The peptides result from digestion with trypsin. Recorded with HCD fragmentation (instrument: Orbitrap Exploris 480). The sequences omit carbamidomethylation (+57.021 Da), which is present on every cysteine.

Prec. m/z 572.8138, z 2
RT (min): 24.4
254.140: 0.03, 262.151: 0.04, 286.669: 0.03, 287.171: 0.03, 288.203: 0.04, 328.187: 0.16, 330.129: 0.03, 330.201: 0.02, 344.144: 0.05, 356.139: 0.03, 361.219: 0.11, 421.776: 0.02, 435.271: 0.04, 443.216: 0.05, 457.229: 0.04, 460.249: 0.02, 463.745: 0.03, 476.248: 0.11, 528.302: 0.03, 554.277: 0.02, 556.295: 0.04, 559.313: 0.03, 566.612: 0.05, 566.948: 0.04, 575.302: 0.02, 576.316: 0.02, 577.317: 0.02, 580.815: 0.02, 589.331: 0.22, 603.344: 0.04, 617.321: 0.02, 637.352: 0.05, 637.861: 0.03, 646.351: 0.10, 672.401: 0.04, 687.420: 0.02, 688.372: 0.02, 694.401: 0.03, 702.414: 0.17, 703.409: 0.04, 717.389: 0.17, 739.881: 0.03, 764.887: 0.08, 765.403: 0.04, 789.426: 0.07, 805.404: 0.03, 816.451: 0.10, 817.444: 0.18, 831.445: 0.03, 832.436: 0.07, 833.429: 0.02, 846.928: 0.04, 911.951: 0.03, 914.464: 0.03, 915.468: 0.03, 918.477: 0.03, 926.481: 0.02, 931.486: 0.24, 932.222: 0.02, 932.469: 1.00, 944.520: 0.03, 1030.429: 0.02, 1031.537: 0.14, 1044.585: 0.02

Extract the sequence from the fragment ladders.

The precursor ion at m/z 572.8138 carries charge 2+, so its neutral mass is 1143.613 Da.

y series, read from the C-terminus, beginning at water plus a proton (19.018):
y2 262.151: +243.133 = a gap that could be D + K, or R + S
y3 361.219: +99.068 = V
y4 476.248: +115.029 = D
y5 589.331: +113.083 = L/I
y6 702.414: +113.083 = L/I
y7 817.444: +115.030 = D
y8 932.469: +115.025 = D
y9 1031.537: +99.068 = V
From the last y ion to the whole peptide (MH+): 113.08 = L/I

b series, N-terminal residue first, counted from a proton (1.007):
b(n) 328.187: +327.180 = unidentified residues
b(n) 443.216: +115.029 = D
b(n) 556.295: +113.079 = L/I

From these steps alone: LVDDLLDV[243.133]. L is written for L/I.

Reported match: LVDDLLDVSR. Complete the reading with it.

243.133 = SR (calculated 243.133)
Total: 1143.614 Da calculated, 1143.613 Da from the precursor.

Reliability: 0.99
Fragment matches: 262.151 (y2) | 361.219 (y3) | 476.248 (y4) | 589.331 (y5) | 702.414 (y6) | 817.444 (y7) | 932.469 (y8) | 1031.537 (y9) | 328.187 (b3) | 443.216 (b4) | 556.295 (b5) | 914.464 (y8-H2O) | 528.302 (a5) | 330.129 (VDD internal) | 344.144 (DDL internal) | 457.229 (DDLL internal) | 915.468 (y8-H2O M+1)